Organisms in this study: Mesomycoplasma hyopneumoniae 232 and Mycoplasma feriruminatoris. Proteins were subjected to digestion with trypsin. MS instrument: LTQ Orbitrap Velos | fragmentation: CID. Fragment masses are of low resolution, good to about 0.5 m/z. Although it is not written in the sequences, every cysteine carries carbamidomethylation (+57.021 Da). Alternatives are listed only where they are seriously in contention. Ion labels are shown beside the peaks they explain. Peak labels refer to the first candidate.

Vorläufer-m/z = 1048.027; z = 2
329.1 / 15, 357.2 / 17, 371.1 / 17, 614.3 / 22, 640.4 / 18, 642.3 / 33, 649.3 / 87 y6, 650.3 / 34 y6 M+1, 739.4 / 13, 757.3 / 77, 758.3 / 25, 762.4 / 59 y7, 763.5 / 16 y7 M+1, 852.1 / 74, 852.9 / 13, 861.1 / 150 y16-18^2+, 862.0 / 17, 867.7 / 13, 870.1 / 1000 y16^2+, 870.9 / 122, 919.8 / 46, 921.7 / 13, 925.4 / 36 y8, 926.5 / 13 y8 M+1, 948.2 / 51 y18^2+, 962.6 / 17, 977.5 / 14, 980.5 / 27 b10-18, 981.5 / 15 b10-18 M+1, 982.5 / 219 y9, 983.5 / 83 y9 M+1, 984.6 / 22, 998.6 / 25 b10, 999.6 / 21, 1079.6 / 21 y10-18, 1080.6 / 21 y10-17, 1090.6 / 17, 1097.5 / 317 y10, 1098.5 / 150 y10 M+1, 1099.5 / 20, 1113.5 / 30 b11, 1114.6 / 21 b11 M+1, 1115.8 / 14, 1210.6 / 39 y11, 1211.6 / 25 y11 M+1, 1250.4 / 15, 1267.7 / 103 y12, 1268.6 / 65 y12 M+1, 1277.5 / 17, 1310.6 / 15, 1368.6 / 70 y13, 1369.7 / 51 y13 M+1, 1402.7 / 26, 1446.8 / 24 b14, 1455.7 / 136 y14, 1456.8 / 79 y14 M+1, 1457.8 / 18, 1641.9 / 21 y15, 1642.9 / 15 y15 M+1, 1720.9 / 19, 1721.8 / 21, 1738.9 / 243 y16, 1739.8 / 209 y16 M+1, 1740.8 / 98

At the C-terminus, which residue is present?
The residue is lysine (K).

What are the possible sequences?
SIGVPWSTGLDGYIGSEQTK
Estimated confidence: 90%

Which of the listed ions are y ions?
y6, y7, y8, y9, y10, y11, y12, y13, y14, y15, y16 and y18.